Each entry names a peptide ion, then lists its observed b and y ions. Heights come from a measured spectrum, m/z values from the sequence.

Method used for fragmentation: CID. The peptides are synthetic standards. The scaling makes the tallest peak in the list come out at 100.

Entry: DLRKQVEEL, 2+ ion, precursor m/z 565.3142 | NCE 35
229.118;4 "b2"
261.145;2 "y2"
321.190;2 "b5 2+"
370.724;3 "b6 2+"
385.219;7 "b3"
390.187;2 "y3"
435.246;9 "b7 2+"
451.259;8 "y7 2+"
489.255;1 "y4"
499.767;31 "b8 2+"
507.801;100 "y8 2+"
513.314;5 "b4"
641.373;8 "b5"
740.441;16 "b6"
745.409;3 "y6"
869.484;16 "b7"
998.527;1 "b8"

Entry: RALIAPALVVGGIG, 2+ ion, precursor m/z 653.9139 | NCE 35
303.166;2 "y4"
402.235;7 "y5"
403.766;2 "b8 2+"
453.300;9 "b9 2+"
454.314;5 "b4"
501.303;2 "y6"
502.834;11 "b10 2+"
525.351;9 "b5"
531.345;16 "b11 2+"
559.856;100 "b12 2+"
616.398;92 "b13 2+"
693.441;1 "b7"
782.477;7 "y9"
806.525;7 "b8"
853.514;4 "y10"
905.593;19 "b9"
1004.661;9 "b10"
1061.683;3 "b11"
1118.704;17 "b12"

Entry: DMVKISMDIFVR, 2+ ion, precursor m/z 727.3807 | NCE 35
247.075;10 "b2"
274.187;2 "y2"
346.143;10 "b3"
421.256;6 "y3"
434.223;7 "y7 2+"
474.238;8 "b4"
490.765;2 "y8 2+"
534.340;28 "y4"
554.813;37 "y9 2+"
587.322;28 "b5"
590.791;1 "b10 2+"
604.347;33 "y10 2+"
649.367;12 "y5"
669.867;17 "y11 2+"
674.354;7 "b6"
780.407;14 "y6"
805.395;5 "b7"
867.439;100 "y7"
920.422;16 "b8"
980.523;82 "y8"
1033.506;3 "b9"
1108.618;20 "y9"
1180.574;2 "b10"
1207.687;2 "y10"
1279.642;3 "b11"

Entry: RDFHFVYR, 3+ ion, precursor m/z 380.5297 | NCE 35
175.119;4 "y1"
219.129;9 "y3 2+"
272.135;62 "b2"
278.635;54 "b4 2+"
292.663;14 "y4 2+"
338.182;42 "y2"
352.169;20 "b5 2+"
361.193;15 "y5 2+"
401.703;6 "b6 2+"
419.204;31 "b3"
434.727;100 "y6 2+"
437.251;58 "y3"
483.235;2 "b7 2+"
492.240;2 "y7 2+"
556.263;51 "b4"
584.319;79 "y4"
703.331;1 "b5"

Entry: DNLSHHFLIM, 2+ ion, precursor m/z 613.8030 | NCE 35
230.077;3 "b2"
263.142;7 "y2"
284.130;2 "b5 2+"
343.161;2 "b3"
426.193;11 "b7 2+"
430.193;2 "b4"
442.726;1 "y7 2+"
482.735;47 "b8 2+"
499.268;3 "y8 2+"
523.295;2 "y4"
539.277;100 "b9 2+"
556.289;9 "y9 2+"
567.252;5 "b5"
660.354;2 "y5"
704.311;4 "b6"
797.413;3 "y6"
851.379;6 "b7"
884.445;4 "y7"
964.464;31 "b8"
997.529;2 "y8"
1077.548;4 "b9"

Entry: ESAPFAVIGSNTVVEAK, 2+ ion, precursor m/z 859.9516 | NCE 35
288.119;2 "b3"
347.193;11 "y3"
385.172;6 "b4"
424.230;5 "y8 2+"
446.261;14 "y4"
509.282;2 "y10 2+"
532.240;4 "b5"
545.329;6 "y5"
558.817;5 "y11 2+"
603.277;7 "b6"
646.377;6 "y6"
667.869;2 "y13 2+"
702.346;22 "b7"
716.396;78 "y14 2+"
751.914;23 "y15 2+"
760.420;15 "y7"
795.430;6 "y16 2+"
815.430;25 "b8"
847.452;19 "y8"
872.451;4 "b9"
904.473;100 "y9"
959.483;4 "b10"
1017.557;92 "y10"
1073.526;2 "b11"
1116.626;30 "y11"
1174.574;3 "b12"
1187.663;13 "y12"
1273.642;11 "b13"
1334.731;2 "y13"
1372.711;11 "b14"
1431.784;6 "y14"
1501.753;7 "b15"
1502.821;6 "y15"
1572.790;4 "b16"

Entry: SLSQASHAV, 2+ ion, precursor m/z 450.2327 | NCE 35
189.123;3 "y2"
201.123;32 "b2"
288.155;6 "b3"
326.182;11 "y3"
350.175;29 "y7 2+"
356.175;4 "b7 2+"
391.693;15 "b8 2+"
406.717;4 "y8 2+"
413.214;33 "y4"
416.214;4 "b4"
484.251;18 "y5"
487.251;8 "b5"
574.283;8 "b6"
612.310;9 "y6"
699.342;100 "y7"
711.342;8 "b7"
782.379;5 "b8"

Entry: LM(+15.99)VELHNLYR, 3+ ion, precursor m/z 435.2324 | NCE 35
169.595;4 "y2 2+"
175.119;7 "y1"
261.127;15 "b2"
338.182;5 "y2"
351.688;7 "y5 2+"
360.195;6 "b3"
370.194;10 "b6 2+"
408.230;35 "y6 2+"
427.215;12 "b7 2+"
451.266;6 "y3"
472.751;12 "y7 2+"
489.238;5 "b4"
522.285;100 "y8 2+"
565.309;17 "y4"
595.803;32 "y9 2+"
602.322;2 "b5"
702.368;3 "y5"
739.381;2 "b6"
815.452;3 "y6"

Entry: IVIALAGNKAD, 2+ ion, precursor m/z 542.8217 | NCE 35
205.082;17 "y2"
213.160;8 "b2"
326.244;8 "b3"
333.177;5 "y3"
397.281;14 "b4"
436.745;11 "y9 2+"
440.784;54 "b9 2+"
447.220;6 "y4"
476.303;100 "b10 2+"
486.280;9 "y10 2+"
504.241;52 "y5"
510.365;32 "b5"
575.278;28 "y6"
581.402;29 "b6"
638.424;6 "b7"
688.362;11 "y7"
752.466;5 "b8"
759.400;15 "y8"
872.484;15 "y9"
880.561;43 "b9"
951.599;18 "b10"